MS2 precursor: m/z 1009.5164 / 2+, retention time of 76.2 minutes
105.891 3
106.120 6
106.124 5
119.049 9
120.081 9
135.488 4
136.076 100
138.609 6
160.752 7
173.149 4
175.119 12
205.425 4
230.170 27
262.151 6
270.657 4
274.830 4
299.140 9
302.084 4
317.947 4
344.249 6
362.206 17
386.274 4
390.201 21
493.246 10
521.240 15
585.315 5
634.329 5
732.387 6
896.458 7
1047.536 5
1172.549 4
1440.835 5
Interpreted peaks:
ion	m/z
y(1)	175.119
y(2)	262.151
b(1)	390.201
b(2)	521.240
b(3)	634.329
a(1)	362.206
a(2)	493.246
imm. F	120.081
cleaved tag	230.170
Leading candidate: [TMT6plex]-C[Carbamidomethyl]MLFSSGTVQLTTTSR, probability 0.90
Modified residues: a TMT 6/10/11-plex tag on the N-terminus and carbamidomethylation on C1; Elemental formula: C82[13C]4H145N22[15N]O28S2; Theoretical neutral mass: 2017.0175 Da; Explained intensity: 36%; Bonds covered: 5 of 15; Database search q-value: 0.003; From protein: PHD finger protein 6 (PHF6, Q8IWS0); Residues: 242-257; Measured neutral mass: 2017.018 Da; Order taken from the database: F4-T14

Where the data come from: This one is from Homo sapiens. Sample conditions: strain: HEK293; material: cell lysate; treatment: anti-myc co-immunoprecipitation (PMP22 bait); extract: anti-myc immunoprecipitate; method: TMT 6-plex, MudPIT LC-MS/MS. The proteins had been digested by trypsin. The fragmentation method was HCD.